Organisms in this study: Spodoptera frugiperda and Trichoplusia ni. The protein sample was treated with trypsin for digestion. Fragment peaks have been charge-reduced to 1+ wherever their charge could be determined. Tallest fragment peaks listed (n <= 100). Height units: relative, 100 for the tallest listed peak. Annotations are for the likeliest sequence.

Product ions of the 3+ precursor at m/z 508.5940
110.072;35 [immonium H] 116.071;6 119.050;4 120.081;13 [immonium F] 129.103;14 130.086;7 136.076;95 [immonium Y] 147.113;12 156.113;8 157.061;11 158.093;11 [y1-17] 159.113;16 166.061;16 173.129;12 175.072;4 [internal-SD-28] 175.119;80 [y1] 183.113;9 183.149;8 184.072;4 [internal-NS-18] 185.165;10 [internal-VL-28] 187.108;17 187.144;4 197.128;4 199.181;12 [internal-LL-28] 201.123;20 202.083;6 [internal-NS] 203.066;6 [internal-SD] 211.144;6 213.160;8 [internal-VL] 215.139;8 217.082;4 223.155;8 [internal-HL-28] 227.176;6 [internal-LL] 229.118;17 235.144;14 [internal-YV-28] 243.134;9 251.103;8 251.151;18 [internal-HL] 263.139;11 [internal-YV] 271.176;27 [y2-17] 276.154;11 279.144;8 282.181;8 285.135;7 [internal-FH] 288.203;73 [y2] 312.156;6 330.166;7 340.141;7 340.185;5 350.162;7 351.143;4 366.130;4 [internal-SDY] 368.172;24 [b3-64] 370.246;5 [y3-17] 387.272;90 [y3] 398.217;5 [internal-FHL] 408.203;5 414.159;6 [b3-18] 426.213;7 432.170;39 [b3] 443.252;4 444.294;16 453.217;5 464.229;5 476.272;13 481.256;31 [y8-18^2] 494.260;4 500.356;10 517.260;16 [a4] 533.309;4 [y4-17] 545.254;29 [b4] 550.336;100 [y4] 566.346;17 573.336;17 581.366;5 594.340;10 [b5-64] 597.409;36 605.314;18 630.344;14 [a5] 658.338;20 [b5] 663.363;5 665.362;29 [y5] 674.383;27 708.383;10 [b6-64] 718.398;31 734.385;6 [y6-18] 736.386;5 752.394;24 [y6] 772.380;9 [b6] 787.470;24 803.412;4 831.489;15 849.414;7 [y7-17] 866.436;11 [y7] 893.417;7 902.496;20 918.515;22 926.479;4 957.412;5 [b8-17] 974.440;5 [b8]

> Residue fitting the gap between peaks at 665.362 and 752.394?
Gap 87.032: serine (S), residue mass 87.032.

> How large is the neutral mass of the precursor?
1522.760 Da = 3 × (m/z − 1.00728).

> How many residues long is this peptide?
Peptide length = 12 residues.

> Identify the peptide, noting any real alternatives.
M(+15.99)FHLLNSDYVLR
Confidence: 99%

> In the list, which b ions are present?
b3, b4, b5, b6 and b8.

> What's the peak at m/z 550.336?
The signal at m/z 550.336 corresponds to y4, namely the last 4 residues (YVLR), charge 1+.

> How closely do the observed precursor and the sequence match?
m/z (calc) = 508.5940; error = 0.0 ppm.

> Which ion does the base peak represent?
The ion y4 gives the peak at m/z 550.336; it corresponds to the last 4 residues (YVLR), charge 1+.